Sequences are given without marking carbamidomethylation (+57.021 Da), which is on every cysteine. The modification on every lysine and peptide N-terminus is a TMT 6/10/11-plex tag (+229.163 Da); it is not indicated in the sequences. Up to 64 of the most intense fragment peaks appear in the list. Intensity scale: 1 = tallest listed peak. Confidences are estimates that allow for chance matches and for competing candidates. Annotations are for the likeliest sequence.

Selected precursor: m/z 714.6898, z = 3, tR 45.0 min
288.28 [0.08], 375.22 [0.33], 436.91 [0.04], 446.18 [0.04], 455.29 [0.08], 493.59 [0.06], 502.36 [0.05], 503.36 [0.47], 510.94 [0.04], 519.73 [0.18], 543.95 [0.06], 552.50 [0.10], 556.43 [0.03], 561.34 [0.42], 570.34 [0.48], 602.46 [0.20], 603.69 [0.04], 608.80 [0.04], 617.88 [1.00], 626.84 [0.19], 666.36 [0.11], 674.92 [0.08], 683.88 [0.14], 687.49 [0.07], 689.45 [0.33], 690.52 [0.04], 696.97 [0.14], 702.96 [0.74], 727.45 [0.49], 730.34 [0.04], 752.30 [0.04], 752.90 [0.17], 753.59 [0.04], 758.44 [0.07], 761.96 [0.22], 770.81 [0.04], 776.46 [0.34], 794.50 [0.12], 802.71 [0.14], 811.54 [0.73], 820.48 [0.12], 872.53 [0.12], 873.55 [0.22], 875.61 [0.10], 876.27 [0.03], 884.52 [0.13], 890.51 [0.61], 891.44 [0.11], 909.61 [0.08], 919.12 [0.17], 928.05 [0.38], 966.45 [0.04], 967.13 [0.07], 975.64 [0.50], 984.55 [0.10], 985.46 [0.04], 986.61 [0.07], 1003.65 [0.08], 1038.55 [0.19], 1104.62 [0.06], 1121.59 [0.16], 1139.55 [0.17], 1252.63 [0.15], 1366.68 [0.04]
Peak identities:
288.28: y2
375.22: y3
503.36: y4
602.46: y5
689.45: y6
776.46: y7
890.51: y8
1003.65: y9
1104.62: y10
666.36: b4
794.50: b5
909.61: b6
455.29: b6 2+
1038.55: b7
519.73: b7 2+
1139.55: b8
570.34: b8 2+
1252.63: b9
626.84: b9 2+
1366.68: b10
683.88: b10 2+
727.45: b11 2+
770.81: b12 2+
820.48: b13 2+
884.52: b14 2+
928.05: b15 2+
984.55: b16 2+
758.44: y7-H2O
872.53: y8-H2O
436.91: y8-H2O 2+
986.61: y9-NH3
543.95: y10-H2O 2+
1121.59: b8-H2O
561.34: b8-H2O 2+
761.96: b12-H2O 2+
811.54: b13-H2O 2+
875.61: b14-H2O 2+
919.12: b15-H2O 2+
975.64: b16-H2O 2+
690.52: y6 13C
Top candidate: TSTM(+15.99)QDETLNSSVQSIR (secure)
Modifications: oxidation on M4; Elemental formula: C83[13C]4H149N24[15N]O35S; Mass error: +0.1 ppm; Share of listed intensity explained: 71%; Cleavages seen: 13 of 16; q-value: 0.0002; Protein's organism: Homo sapiens; Measured neutral mass: 2141.048 Da; Order not shown by the fragments: T1-M4

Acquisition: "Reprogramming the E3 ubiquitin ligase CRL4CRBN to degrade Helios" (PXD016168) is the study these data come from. Biological source: Homo sapiens. Experimental condition: run type: fraction series; strain: Jurkat; material: cells; health: T-cell acute lymphoblastic leukemia cell line; time: 4 hours; tmt channels: vehicle (DMSO) x3, ALV1 1 µM, ALV2 1 µM; fraction: 15. Digestion enzyme: trypsin. Recorded with CID fragmentation (instrument: Orbitrap Fusion Lumos). Fragment m/z values are accurate only to about 0.5.